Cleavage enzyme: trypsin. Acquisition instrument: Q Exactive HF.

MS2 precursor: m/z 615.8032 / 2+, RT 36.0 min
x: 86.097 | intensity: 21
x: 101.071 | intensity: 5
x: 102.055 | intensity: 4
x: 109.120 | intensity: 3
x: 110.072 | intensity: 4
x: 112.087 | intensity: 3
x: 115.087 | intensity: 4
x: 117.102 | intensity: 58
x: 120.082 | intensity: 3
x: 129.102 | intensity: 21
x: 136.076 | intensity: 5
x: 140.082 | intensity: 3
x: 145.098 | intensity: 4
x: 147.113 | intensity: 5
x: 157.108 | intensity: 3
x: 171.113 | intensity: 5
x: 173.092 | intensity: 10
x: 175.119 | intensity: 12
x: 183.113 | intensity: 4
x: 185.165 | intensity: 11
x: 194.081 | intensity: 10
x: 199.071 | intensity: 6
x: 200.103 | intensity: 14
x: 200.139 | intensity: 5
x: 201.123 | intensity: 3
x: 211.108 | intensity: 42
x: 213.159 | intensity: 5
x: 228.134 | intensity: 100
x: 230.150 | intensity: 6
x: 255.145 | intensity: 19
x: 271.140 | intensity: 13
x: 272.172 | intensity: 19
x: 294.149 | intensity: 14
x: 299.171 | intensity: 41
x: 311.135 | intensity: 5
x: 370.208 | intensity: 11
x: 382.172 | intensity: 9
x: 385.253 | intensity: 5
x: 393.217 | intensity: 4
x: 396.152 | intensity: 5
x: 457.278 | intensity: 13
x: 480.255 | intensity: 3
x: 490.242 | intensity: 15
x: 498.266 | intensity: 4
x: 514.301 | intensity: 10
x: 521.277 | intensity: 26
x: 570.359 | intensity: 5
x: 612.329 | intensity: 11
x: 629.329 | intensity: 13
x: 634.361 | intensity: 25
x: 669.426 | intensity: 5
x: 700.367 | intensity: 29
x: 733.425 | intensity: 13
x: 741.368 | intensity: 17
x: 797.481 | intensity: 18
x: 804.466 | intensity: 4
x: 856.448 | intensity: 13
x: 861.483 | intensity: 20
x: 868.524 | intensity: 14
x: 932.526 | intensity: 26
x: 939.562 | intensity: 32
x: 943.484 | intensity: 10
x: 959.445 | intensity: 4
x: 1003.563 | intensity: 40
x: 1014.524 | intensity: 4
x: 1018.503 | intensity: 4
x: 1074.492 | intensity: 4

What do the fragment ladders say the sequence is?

Taking the precursor at m/z 615.8032 with its charge of 2+, we get a neutral mass of 1229.592 Da.

The y ladder begins at 19.018 (water plus a proton) and is read from the C-terminus:
y1 175.119: +156.101 = R
y2 272.172: +97.053 = P
y3 385.253: +113.081 = L/I
y4 514.301: +129.048 = E
y5 629.329: +115.028 = D
y6 700.367: +71.038 = A
y8 856.448: +156.081 = a gap consistent with G + V
y9 943.484: +87.036 = S
y10 1014.524: +71.040 = A
Difference between MH+ and the last y ion: 216.08 = a gap consistent with D + T, or E + S

The steps fix [216.08 Da]AS[156.081 Da]ADELPR, where a mass stands for residues that they leave open. L stands for leucine or isoleucine, which have the same mass.

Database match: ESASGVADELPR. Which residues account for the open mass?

ES weighs 216.075, for the gap of 216.08.
GV weighs 156.090, for the gap of 156.081.
Total: 1229.589 Da calculated, 1229.592 Da from the precursor.

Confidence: very high, 99%
Identified fragments: y1 at 175.119 | y2 at 272.172 | y3 at 385.253 | y4 at 514.301 | y5 at 629.329 | y6 at 700.367 | y8 at 856.448 | y9 at 943.484 | y10 at 1014.524 | b10 at 959.445 | y1-18 at 157.108 | y2-17 at 255.145 | b2-18 at 199.071 | a1 at 102.055 | immonium L/I at 86.097 | immonium R-17 at 112.087
Apparently also in the isolation window: VQAAGAVIGAVM(ox)K, charge 2, m/z 615.85; its peaks: y1 at 147.113 | b2 at 228.134 | y2 at 294.149 | b3 at 299.171 | b4 at 370.208 | y3 at 393.217 | b6 at 498.266 | y5 at 521.277 | y6 at 634.361 | y7 at 733.425 | y8 at 804.466 | y9 at 861.483 | y10 at 932.526 | y11 at 1003.563